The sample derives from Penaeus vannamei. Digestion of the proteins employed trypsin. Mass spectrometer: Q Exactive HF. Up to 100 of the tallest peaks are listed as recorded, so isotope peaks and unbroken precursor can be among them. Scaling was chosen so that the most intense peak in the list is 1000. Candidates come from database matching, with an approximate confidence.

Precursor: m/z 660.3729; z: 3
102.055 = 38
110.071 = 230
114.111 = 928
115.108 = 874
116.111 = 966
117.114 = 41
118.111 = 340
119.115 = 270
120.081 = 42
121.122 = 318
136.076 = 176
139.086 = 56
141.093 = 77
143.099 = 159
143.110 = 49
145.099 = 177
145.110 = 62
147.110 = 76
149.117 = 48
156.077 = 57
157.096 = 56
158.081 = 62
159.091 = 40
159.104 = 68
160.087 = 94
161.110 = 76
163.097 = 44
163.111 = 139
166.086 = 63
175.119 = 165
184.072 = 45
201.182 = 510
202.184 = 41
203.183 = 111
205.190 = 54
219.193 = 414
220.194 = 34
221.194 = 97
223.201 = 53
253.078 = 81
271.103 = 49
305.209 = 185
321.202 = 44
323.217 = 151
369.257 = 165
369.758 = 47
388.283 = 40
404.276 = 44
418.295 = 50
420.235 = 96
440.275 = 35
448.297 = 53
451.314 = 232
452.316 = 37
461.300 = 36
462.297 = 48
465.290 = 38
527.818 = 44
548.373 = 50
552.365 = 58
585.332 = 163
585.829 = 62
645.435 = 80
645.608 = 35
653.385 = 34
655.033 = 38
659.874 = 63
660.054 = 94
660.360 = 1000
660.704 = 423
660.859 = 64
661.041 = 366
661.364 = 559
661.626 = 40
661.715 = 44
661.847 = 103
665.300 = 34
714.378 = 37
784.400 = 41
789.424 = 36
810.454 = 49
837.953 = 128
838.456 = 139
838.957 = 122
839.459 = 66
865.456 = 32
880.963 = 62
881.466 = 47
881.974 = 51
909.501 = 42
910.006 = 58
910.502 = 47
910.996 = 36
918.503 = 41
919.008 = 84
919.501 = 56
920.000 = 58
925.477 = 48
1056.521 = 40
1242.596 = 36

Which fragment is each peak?
y1 +K(itraq8) (451.314) | y2 +T (552.365) | y4 +EE (810.454) | y5 +D (925.477) | y6 +M (1056.521) | y7 +W (1242.596) | b1²⁺ +(itraq8)-K(itraq8) (369.257) | b2²⁺ +W (462.297) | b3²⁺ +M (527.818) | b4²⁺ +D (585.332) | b6²⁺ +EE (714.378) | immonium E (102.055) | immonium W (159.091) | reporter (114.111) | reporter (115.108) | reporter (116.111) | reporter (117.114) | reporter (118.111) | reporter (119.115) | reporter (121.122) | b1²⁺ isotope (369.758) | y1 isotope (452.316) | b4²⁺ isotope (585.829)

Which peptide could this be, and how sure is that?
(itraq8)-K(itraq8)WMDEETK(itraq8)
P(correct): 0.99
Also possible: none

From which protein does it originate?
Endothelin-converting enzyme (C7M84_010619, A0A423T3I3), residues 285 to 292.

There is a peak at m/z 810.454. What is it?
The ion y4 gives the peak at m/z 810.454; it corresponds to the last 4 residues (EETK), charge 1+.

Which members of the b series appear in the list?
b1, b2, b3, b4 and b6.